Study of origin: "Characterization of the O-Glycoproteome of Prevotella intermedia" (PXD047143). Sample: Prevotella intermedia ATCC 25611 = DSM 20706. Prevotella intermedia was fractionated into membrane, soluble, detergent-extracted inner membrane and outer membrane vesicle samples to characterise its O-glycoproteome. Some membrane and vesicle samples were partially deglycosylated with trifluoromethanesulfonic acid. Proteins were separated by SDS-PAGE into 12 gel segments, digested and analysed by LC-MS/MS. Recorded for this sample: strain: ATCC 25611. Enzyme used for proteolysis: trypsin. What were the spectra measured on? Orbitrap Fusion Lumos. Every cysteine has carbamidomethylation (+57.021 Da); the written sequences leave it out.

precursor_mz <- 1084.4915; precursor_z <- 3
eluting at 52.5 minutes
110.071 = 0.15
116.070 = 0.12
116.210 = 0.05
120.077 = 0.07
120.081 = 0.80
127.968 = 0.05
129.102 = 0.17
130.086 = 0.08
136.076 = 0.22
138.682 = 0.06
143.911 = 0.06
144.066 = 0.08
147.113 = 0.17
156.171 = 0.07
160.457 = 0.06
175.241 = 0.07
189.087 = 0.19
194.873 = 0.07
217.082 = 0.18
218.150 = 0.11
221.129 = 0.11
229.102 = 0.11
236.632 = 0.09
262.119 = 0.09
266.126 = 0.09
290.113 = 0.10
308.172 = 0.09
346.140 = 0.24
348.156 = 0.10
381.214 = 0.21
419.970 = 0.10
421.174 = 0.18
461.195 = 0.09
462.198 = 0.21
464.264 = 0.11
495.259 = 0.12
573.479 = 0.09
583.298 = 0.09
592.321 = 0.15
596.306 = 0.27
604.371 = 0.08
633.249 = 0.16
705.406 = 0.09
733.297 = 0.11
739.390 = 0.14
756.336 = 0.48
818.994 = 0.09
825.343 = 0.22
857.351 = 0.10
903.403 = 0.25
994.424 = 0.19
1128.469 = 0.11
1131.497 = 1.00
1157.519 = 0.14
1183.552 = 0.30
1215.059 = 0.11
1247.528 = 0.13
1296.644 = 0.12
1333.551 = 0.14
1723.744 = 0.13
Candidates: {"ETFGENFIGVGIHQFNQSDPMFCTNYAK": 0.90}
Molecular formula: C145H207N37O45S2 | Matched intensity: 53% | Bond coverage: 12 of 27 | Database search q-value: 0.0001 | Protein's organism: Prevotella intermedia | Measured neutral mass: 3250.453 Da | Order not fixed by the main ion series: E1-F7, G9-I12, H13-Q17, S18-D19, P20-M21
Fragment ions:
147.11: y_1 +K
218.15: y_2 +A
381.21: y_3 +Y
495.26: y_4 +N
596.31: y_5 +T
756.34: y_6 +C
903.40: y_7 +F
1131.50: y_9 +PM
1333.55: y_11 +SD
994.42: y_16²⁺
1157.52: y_20²⁺
825.34: b_7
129.10: y_1-H2O
130.09: y_1-NH3
229.10: internal-PM
262.12: internal-NF
266.13: internal-HQ
308.17: internal-GIH
110.07: Imm-H
120.08: Imm-F
136.08: Imm-Y